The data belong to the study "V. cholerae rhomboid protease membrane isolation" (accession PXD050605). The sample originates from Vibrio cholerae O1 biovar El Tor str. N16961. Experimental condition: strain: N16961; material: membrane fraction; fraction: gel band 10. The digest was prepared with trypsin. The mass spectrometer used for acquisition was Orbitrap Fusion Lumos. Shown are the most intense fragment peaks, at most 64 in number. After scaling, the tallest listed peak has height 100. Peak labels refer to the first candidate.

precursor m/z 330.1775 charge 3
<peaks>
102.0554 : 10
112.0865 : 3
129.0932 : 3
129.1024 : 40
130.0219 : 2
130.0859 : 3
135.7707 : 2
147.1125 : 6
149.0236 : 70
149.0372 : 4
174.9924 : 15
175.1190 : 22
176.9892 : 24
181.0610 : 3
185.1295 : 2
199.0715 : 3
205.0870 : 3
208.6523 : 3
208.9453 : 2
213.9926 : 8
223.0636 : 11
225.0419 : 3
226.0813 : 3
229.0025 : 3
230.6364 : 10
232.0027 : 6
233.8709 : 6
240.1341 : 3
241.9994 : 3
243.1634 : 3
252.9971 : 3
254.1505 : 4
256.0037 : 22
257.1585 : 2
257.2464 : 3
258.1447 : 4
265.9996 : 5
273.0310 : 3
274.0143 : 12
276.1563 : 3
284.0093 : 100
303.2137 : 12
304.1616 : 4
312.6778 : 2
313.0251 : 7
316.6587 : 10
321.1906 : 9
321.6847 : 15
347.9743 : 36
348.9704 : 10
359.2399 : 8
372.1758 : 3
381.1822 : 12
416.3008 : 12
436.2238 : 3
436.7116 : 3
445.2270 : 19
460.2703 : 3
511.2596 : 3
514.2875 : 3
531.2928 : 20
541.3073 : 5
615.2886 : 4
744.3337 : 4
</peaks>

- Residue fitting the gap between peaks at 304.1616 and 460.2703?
  The observed gap, 156.1087, agrees with the residue mass of arginine (R), 156.1011.

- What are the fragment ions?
  y1 +R (175.1190); y2 +E (304.1616); y3 +R (460.2703); y3²⁺ (230.6364); y5²⁺ +GD (316.6587); y6²⁺ +E (381.1822); y7²⁺ +K (445.2270); y5-NH3 (615.2886); y6-NH3 (744.3337); y6-H2O²⁺ (372.1758); y7-H2O²⁺ (436.2238); y7-NH3²⁺ (436.7116); b5-H2O (511.2596); imm. E (102.0554); imm. R-NH3 (112.0865)

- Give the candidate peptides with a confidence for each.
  {"VKEGDRER": "99%"}